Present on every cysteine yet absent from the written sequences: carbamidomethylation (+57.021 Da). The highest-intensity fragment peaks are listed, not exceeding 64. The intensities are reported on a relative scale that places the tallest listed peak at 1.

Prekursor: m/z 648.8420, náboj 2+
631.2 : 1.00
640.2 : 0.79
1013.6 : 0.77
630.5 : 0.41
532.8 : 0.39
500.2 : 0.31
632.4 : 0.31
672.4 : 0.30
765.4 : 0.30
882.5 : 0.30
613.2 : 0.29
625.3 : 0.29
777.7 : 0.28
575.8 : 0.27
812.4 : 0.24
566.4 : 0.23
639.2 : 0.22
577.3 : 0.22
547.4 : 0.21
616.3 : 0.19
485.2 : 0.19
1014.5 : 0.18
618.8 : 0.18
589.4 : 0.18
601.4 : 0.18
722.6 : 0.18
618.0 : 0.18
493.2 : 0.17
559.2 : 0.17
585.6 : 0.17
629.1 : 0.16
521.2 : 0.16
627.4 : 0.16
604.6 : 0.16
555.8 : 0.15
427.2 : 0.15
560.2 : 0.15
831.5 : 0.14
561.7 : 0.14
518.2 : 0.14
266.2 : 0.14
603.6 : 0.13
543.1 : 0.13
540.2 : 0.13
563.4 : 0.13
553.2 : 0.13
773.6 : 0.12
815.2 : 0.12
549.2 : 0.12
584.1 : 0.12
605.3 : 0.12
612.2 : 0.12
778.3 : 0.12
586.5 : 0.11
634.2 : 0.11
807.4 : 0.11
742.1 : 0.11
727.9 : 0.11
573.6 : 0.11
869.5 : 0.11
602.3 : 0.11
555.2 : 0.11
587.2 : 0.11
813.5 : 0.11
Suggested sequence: RSVSELPIMHQ (secure)
Formula: C55H93N17O17S; Calculated mass: 1295.6656 Da; Precursor error: +3.0 ppm; Precursor neutral mass: 1295.669 Da; Cleavage: one end was not made by the enzyme
Annotation:
mz,ion
266.2,y2-H2O
559.2,b5
625.3,y5
640.2,parent-H2O++
672.4,b6
882.5,b8
1013.6,b9
1014.5,b9 13C

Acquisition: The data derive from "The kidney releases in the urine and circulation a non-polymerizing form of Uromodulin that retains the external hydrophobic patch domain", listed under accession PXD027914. The sample derives from Homo sapiens. The sample: method: Orbitrap Fusion Lumos, chymotrypsin digest, CID. Proteins were subjected to digestion with chymotrypsin. Fragmentation = CID. Expect fragment mass errors of up to 0.5 m/z.